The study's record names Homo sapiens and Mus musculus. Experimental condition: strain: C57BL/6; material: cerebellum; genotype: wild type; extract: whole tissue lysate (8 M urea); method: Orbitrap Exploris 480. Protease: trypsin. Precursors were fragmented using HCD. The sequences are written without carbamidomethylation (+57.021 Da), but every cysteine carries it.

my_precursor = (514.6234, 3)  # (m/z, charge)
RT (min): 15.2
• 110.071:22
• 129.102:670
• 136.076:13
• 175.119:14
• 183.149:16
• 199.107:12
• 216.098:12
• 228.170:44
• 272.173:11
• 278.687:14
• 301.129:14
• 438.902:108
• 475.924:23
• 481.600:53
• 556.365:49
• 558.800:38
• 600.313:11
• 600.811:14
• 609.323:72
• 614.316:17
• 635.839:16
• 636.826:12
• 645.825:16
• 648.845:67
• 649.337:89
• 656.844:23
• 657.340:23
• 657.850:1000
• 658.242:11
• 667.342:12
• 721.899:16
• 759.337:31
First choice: VKPTNSMIDRKPR (0.99)
PTMs: none
Chemical formula: C65H116N22O19S
Monoisotopic mass: 1540.8508 Da
Backbone bonds with an ion: 7 of 12
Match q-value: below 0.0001
Neutral mass: 1540.848 Da
Residues the ladder does not order: N5-D9, R10-K11
Interpreted peaks: 175.119 -> y1+, 199.107 -> PT internal, 216.098 -> TN internal, 228.170 -> b2+, 272.173 -> y2+, 278.687 -> y4++, 438.902 -> y11+++, 481.600 -> y12+++, 556.365 -> y4+, 558.800 -> y9++, 600.313 -> y10-H2O++, 600.811 -> y10-NH3++, 609.323 -> y10++, 648.845 -> y11-H2O++, 649.337 -> y11-NH3++, 657.850 -> y11++, 721.899 -> y12++